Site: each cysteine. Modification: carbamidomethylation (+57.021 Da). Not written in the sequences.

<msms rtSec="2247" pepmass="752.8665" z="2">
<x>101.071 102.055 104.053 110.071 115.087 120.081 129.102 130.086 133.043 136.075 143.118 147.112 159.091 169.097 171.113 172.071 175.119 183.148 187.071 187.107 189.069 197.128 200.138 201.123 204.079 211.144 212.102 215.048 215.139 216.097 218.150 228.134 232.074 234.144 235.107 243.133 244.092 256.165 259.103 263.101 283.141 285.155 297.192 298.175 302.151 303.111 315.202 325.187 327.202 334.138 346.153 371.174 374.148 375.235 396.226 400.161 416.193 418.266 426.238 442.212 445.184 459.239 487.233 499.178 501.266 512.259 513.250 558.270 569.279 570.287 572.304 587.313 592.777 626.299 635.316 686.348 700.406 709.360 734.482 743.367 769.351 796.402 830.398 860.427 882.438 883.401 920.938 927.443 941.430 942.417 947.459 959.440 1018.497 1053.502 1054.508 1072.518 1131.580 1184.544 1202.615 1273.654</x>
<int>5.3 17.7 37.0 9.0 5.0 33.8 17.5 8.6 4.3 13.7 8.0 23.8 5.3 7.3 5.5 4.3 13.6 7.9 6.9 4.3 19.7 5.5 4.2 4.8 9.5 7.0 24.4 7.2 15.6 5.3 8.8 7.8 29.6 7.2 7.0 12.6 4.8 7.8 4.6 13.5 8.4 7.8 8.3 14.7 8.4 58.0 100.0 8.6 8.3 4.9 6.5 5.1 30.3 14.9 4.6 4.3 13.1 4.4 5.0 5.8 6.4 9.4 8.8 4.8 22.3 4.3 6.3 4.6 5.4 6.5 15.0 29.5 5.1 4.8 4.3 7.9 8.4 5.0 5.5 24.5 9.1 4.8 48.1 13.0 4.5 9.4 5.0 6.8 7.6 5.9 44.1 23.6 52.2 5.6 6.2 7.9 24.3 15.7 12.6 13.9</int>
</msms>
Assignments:
  175.119 y1
  375.235 y3
  587.313 y5
  860.427 y7
  947.459 y8
  1018.497 y9
  1131.580 y10
  1202.615 y11
  1273.654 y12
  232.074 b2
  303.111 b3
  374.148 b4
  487.233 b5
  558.270 b6
  570.287 y5-17
  204.079 a2
  346.153 a4
  459.239 a5
  256.165 internal-AAL
  327.202 internal-AALA
  371.174 internal-CLP
  416.193 internal-CAAL
  133.043 imm. C(cam)
Interpretation: ACAALASCLPDSLR
Estimated probability: 0.99
Chemical formula: C61H105N19O21S2 | Intensity explained: 33%

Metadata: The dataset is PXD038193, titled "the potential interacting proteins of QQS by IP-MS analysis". The sample was sourced from Arabidopsis thaliana. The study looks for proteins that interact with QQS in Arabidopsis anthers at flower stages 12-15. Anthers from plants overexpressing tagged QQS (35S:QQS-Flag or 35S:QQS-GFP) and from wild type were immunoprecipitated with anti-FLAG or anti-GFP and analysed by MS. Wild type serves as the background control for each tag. Sample details: material: anthers; time: flower stage 12-15; genotype: QQS overexpression (35S:QQS-Flag); extract: anti-FLAG immunoprecipitation. Digestion protease: trypsin. Spectra were acquired by HCD fragmentation; the instrument was LTQ.